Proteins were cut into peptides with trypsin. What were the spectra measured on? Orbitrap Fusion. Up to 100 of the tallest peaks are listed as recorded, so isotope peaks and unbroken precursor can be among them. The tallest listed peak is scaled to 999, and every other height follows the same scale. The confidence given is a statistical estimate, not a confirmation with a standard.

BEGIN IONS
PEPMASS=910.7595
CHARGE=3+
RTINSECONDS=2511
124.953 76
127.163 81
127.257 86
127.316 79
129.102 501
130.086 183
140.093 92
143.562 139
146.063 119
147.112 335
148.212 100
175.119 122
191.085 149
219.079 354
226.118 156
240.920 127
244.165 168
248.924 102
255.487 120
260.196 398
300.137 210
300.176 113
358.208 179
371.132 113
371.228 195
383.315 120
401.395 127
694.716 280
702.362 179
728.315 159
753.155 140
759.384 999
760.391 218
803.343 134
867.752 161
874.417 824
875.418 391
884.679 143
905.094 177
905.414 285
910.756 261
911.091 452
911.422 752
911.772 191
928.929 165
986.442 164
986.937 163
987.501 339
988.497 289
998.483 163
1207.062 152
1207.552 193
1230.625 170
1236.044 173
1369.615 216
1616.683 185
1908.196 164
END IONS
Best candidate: MSVEDFDRLFEMDKIDGPSEEIK (0.90)
PTMs: none; Formula: C118H184N28O42S2; Error: +0.1 ppm; Cleavages seen: 10 of 22
Peak assignments:
759.384 → y7
874.417 → y8
911.422 → parent+++ iso2
129.102 → y1-H2O
911.091 → parent+++ iso1
260.196 → y2
875.418 → y8 iso1
219.079 → b2
987.501 → y9
147.112 → y1
988.497 → y9 iso1
910.756 → parent+++
760.391 → y7 iso1
1369.615 → b11
300.137 → b3-H2O
371.228 → y3-H2O
130.086 → y1-NH3
702.362 → y6
905.094 → parent-NH3+++
1236.044 → b21++
1230.625 → y11
928.929 → b15++
986.442 → b16++
986.937 → b16++ iso1
1207.062 → y20++
191.085 → a2